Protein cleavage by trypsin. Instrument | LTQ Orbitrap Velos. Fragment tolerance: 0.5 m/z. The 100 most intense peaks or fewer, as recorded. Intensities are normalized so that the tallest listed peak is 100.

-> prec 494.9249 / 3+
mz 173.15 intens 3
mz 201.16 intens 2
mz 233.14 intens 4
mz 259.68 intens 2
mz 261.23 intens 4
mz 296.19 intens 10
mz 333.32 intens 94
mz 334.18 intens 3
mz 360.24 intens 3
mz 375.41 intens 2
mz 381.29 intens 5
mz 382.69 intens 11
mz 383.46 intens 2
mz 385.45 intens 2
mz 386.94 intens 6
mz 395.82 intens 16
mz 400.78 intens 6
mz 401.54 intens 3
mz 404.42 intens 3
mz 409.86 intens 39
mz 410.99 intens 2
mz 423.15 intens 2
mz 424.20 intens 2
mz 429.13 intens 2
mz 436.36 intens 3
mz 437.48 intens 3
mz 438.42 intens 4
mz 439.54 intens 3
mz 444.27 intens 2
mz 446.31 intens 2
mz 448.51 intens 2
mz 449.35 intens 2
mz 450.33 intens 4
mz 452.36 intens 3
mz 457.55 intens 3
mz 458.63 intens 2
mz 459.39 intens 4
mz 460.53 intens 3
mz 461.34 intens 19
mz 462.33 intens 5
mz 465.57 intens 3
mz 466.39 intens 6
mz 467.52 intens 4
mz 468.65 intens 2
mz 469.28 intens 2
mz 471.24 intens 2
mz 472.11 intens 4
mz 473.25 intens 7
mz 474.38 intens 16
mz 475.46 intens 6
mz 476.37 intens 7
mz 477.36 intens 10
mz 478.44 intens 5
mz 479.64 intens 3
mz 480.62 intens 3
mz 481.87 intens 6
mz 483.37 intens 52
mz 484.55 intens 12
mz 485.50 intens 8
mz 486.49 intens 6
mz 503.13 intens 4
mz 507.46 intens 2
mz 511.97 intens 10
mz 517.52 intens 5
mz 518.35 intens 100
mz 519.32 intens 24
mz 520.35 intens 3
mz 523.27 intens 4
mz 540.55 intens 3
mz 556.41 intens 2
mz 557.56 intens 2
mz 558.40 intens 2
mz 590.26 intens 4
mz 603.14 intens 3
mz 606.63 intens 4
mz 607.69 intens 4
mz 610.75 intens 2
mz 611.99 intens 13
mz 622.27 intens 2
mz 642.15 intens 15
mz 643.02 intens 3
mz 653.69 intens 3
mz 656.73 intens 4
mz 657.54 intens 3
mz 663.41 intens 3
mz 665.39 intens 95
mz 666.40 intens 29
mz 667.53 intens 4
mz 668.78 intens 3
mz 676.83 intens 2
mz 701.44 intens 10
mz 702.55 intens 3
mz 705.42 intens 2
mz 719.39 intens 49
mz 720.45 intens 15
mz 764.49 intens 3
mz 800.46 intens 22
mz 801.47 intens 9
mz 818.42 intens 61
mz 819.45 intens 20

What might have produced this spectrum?
LFTIDEVFGGWAK
Estimated probability: 0.99

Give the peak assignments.
mz,ion
261.23,b2
333.32,y6++
382.69,y7++
409.86,b7++
461.34,y4
462.33,y4 isotope
474.38,b8-H2O++
483.37,b8++
511.97,b9++
518.35,y5
519.32,y5 isotope
611.99,y11++
665.39,y6
666.40,y6 isotope
701.44,b6-H2O
702.55,b6-H2O isotope
719.39,b6
720.45,b6 isotope
764.49,y7
800.46,b7-H2O
801.47,b7-H2O isotope
818.42,b7
819.45,b7 isotope

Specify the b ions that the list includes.
b2, b6, b7, b8 and b9.

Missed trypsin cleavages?
No missed sites.

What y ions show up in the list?
y4, y5, y6, y7 and y11.

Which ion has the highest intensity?
m/z 518.35 is assigned as y5, that is, the last 5 residues (GGWAK), charge 1+.